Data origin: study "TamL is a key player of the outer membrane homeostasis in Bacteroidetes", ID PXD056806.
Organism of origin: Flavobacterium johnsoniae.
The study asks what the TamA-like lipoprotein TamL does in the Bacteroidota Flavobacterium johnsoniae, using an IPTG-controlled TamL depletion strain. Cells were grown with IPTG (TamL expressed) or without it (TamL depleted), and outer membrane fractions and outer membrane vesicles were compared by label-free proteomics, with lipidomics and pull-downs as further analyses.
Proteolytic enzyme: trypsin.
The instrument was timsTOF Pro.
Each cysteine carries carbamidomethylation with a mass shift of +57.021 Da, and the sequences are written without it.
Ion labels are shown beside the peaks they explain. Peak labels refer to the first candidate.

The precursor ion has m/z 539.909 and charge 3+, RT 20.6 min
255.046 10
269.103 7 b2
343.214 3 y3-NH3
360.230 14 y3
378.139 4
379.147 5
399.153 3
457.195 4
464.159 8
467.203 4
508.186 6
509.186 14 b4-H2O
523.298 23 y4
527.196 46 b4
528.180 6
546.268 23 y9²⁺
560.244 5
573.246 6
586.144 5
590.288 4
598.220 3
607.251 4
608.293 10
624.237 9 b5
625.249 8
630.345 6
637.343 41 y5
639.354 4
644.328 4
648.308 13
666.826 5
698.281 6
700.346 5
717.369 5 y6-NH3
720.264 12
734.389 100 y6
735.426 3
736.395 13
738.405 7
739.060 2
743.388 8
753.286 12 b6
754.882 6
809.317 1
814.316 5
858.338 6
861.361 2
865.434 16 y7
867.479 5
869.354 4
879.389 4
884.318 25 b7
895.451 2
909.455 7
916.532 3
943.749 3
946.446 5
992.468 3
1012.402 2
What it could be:
* MHEEPEMPNYGKR - 0.99
Share of listed intensity explained: 58%
Taxon: Flavobacterium johnsoniae
Order taken from the database: M1-H2, G11-R13